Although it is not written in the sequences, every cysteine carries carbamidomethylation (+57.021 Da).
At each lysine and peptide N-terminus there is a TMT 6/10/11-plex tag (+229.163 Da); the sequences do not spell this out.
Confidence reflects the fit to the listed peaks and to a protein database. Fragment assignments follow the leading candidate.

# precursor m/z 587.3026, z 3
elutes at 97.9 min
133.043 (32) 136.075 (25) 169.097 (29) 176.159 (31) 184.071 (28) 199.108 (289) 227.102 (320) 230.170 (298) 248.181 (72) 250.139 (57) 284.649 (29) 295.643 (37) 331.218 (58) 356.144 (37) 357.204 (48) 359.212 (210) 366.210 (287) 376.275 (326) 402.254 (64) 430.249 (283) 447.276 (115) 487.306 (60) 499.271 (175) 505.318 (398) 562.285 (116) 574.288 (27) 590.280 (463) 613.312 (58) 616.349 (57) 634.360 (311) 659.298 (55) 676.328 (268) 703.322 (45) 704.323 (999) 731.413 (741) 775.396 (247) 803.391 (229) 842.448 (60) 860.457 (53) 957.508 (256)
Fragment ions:
376.275,y1
505.318,y2
634.360,y3
731.413,y4
366.210,y4²⁺
860.457,y5
957.508,y6
359.212,b1
430.249,b2
590.280,b3
704.323,b4
803.391,b5
487.306,y2-H2O
616.349,y3-H2O
357.204,y4-H2O²⁺
842.448,y5-H2O
331.218,a1
402.254,a2
562.285,a3
676.328,a4
775.396,a5
199.108,internal-PE-CO
227.102,internal-PE
356.144,internal-EPE
133.043,immonium C(cam)
230.170,intact tag
Top candidate: EACNVPEPEEK (99%)
Matched intensity: 89% | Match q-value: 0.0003 | Protein match: Ras GTPase-activating-like protein IQGAP2 (IQGAP2, Q13576) | Position in protein: 1181-1191 | Measured neutral mass: 1758.886 Da | Residues the ladder does not order: none

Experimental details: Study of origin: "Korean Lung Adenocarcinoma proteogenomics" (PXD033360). Sample source (organism): Homo sapiens. Sample details: material: lung tissue; clinical group: never-smoker lung adenocarcinoma without EGFR or ALK alteration; extract: tryptic peptides, high-pH reversed-phase fraction, global proteome; fraction: 5. Protein cleavage by trypsin. Mass spectrometer Q Exactive, fragmentation HCD.